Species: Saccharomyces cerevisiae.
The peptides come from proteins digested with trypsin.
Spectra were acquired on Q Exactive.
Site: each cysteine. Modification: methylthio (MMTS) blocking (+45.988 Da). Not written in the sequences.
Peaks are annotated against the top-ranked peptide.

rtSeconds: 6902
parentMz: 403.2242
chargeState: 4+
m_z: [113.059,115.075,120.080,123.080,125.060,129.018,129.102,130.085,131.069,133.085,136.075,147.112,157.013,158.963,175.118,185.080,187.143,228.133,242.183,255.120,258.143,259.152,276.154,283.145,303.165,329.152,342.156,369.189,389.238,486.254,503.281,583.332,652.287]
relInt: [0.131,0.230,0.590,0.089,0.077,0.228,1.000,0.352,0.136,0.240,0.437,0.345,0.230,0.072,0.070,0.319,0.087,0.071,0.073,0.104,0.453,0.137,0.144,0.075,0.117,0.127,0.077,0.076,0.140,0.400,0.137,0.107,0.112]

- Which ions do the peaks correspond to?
  y(1) (147.112) | y(2) (276.154) | y(3) (389.238) | y(4) (503.281) | b(2) (242.183) | b(5) (583.332) | y(1)-H2O (129.102) | y(1)-NH3 (130.085) | y(2)-H2O (258.143) | y(4)-NH3 (486.254) | LN internal (228.133) | GFH internal (342.156) | immonium F (120.080) | immonium Y (136.075)

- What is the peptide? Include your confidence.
  IKGFHFYTLNLEK, probability 99%

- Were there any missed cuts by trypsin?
  1, namely after K2.

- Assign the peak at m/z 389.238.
  The annotation at m/z 389.238 is y(3), which stands for the last 3 residues (LEK), charge 1+.

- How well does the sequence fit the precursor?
  Using the theoretical m/z of 403.2239, one obtains an error of +0.8 ppm.